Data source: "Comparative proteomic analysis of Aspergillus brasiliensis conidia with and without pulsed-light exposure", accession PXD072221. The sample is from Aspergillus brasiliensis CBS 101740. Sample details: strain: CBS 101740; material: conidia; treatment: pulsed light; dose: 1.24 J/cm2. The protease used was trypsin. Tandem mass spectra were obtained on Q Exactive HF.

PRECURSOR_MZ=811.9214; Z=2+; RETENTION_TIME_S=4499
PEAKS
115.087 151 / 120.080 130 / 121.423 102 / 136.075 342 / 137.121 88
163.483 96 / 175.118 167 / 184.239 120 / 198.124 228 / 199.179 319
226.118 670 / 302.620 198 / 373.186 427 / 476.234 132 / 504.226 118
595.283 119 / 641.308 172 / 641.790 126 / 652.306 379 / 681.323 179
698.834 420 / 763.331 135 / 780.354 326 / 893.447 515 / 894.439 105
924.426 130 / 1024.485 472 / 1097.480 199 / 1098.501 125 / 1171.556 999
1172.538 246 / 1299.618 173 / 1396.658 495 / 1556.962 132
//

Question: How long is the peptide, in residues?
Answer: Peptide length = 14 residues.

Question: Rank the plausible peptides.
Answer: {"IIPQFMLQGGDFTR": 0.99}

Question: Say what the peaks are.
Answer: immonium F 120.080, y1 175.118, internal-PQ-CO 198.124, a2 199.179, internal-PQ 226.118, internal-PQF 373.186, y9-NH3++ 504.226, y5 595.283, y11-H2O++ 641.308, y11-NH3++ 641.790, y6 652.306, y12++ 698.834, y7-NH3 763.331, y7 780.354, y8 893.447, y9 1024.485, y10 1171.556, y11 1299.618, y12 1396.658

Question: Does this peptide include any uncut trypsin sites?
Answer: None.

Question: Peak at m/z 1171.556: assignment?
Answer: mz=1171.556; ion=y10; description=the last 10 residues (FMLQGGDFTR), charge 1+

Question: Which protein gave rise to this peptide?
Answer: Peptidyl-prolyl cis-trans isomerase (ASPBRDRAFT_42598, A0A1L9UMX5), residues 62 to 75.

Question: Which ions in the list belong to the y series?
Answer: y1, y5, y6, y7, y8, y9, y10, y11 and y12.